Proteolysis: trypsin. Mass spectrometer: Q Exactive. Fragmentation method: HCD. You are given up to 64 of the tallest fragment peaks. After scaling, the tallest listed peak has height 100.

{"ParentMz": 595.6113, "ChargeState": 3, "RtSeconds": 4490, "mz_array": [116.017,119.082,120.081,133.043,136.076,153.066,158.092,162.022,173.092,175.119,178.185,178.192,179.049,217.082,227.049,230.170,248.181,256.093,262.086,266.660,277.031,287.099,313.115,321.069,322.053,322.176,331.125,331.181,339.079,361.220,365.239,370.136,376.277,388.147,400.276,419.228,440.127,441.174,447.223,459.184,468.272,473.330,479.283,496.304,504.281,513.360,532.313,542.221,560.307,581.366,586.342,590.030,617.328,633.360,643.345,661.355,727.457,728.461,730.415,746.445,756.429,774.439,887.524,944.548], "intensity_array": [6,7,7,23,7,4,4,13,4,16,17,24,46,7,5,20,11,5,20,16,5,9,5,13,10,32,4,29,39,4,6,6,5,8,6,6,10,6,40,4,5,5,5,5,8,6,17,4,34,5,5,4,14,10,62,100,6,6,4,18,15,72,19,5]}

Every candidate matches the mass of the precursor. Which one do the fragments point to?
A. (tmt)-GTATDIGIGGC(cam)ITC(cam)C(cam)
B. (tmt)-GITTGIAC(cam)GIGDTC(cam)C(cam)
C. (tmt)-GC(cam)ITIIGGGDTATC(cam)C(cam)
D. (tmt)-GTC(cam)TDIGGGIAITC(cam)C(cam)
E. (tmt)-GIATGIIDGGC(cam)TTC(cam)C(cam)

Answer: C

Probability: 0.99
Assigned peaks: 179.049 [y_1+] | 339.079 [y_2+] | 440.127 [y_3+] | 447.223 [b_2+] | 560.307 [b_3+] | 661.355 [b_4+] | 774.439 [b_5+] | 887.524 [b_6+] | 944.548 [b_7+] | 321.069 [y_2-H2O+] | 643.345 [b_4-H2O+] | 756.429 [b_5-H2O+] | 419.228 [a_2+] | 532.313 [a_3+] | 633.360 [a_4+] | 746.445 [a_5+] | 173.092 [internal TA] | 217.082 [internal DT] | 262.086 [internal TC(cam)] | 287.099 [internal GGGD] | 331.125 [internal GGDT] | 133.043 [imm(C(cam))] | 230.170 [cleaved tag]